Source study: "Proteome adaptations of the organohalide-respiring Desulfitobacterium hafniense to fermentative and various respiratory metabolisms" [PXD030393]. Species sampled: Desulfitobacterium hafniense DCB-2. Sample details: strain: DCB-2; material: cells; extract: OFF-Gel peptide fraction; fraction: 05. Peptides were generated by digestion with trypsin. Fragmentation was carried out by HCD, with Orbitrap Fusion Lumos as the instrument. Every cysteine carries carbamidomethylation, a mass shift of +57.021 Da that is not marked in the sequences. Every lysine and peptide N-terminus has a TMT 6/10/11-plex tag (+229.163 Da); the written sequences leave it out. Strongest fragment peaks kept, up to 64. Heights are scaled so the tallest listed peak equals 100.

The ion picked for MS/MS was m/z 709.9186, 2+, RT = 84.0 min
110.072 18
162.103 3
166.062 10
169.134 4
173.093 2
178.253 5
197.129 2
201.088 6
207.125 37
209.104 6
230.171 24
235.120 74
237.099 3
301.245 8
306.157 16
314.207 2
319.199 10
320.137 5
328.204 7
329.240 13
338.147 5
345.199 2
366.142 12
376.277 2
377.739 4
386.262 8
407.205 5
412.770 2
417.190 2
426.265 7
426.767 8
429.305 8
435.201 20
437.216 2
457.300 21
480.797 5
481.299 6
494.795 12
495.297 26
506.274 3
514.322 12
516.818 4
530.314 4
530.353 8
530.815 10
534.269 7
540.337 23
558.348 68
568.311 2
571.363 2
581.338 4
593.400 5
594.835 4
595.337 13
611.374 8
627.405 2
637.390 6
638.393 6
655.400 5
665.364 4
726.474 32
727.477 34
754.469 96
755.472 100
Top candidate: VGATPVPHAEVL
Chance of being right: 0.99
Formula: C62[13C]4H108N15[15N]O18; Mass error: +6.7 ppm; Explained intensity: 48%; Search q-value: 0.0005; From protein: Lipoprotein (Dhaf_1485, B8FP12); Residues: 47-58; Protein's organism: Desulfitobacterium hafniense; Precursor neutral mass: 1417.823 Da; Specificity: one end was not made by the enzyme; Residues whose order the peaks leave open: V11-L12
Labelled peaks: 110.072 [imm(H)]; 230.171 [cleaved tag]; 301.245 [a1]; 306.157 [int. PHA]; 320.137 [int. HAE-H2O]; 329.240 [b1]; 338.147 [int. HAE]; 386.262 [b2]; 429.305 [a3]; 435.201 [int. PHAE]; 437.216 [int. HAEV]; 457.300 [b3]; 494.795 [b8^2]; 530.314 [b9^2]; 530.353 [a4]; 534.269 [int. PHAEV]; 540.337 [b4-H2O]; 558.348 [b4]; 568.311 [y5]; 594.835 [b10^2]; 627.405 [a5]; 637.390 [b5-H2O]; 655.400 [b5]; 665.364 [y6]; 726.474 [a6]; 754.469 [b6]